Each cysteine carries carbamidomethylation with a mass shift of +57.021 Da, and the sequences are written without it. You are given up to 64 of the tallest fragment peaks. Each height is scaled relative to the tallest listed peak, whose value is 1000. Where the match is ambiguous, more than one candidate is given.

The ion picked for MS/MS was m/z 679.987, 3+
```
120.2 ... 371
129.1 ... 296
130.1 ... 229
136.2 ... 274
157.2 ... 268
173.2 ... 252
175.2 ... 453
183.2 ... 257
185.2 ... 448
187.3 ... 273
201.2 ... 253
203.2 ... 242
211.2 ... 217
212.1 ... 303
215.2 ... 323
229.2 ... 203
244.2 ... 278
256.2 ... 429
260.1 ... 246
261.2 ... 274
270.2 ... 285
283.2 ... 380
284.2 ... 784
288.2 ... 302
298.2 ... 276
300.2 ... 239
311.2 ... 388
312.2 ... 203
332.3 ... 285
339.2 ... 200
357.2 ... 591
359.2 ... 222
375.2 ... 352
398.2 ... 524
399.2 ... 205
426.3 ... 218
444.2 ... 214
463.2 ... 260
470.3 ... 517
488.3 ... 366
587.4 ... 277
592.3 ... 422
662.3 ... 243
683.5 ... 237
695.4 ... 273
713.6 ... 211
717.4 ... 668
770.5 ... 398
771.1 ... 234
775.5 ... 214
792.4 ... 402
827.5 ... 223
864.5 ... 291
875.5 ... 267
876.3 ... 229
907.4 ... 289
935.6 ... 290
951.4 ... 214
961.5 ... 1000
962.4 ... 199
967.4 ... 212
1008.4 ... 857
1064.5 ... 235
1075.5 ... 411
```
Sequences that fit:
1. [+42.0106]-NMSIVENTVTDTVEMANK, probability 0.90
Modifications: acetylation on the N-terminus | Chemical formula: C83H140N22O33S2 | Intensity explained: 27% | Cleavages seen: 12 of 17
Peak assignments: {"129.1": "a1 or y1-H2O", "157.2": "b1", "260.1": "a2", "261.2": "y2", "270.2": "b2-H2O", "288.2": "b2", "332.3": "y3", "375.2": "b3", "463.2": "y4", "470.3": "b4-H2O", "488.3": "b4", "587.4": "b5", "592.3": "y5", "792.4": "y7", "907.4": "y8", "1008.4": "y9"}

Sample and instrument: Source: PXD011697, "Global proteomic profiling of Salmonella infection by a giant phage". The sample: organism: Salmonella enterica serovar Typhimurium; material: cells; medium: M9CA medium with glucose. The peptides result from digestion with trypsin. Measurements were performed with Orbitrap Fusion Lumos as the instrument. Fragment m/z values are accurate only to about 0.5.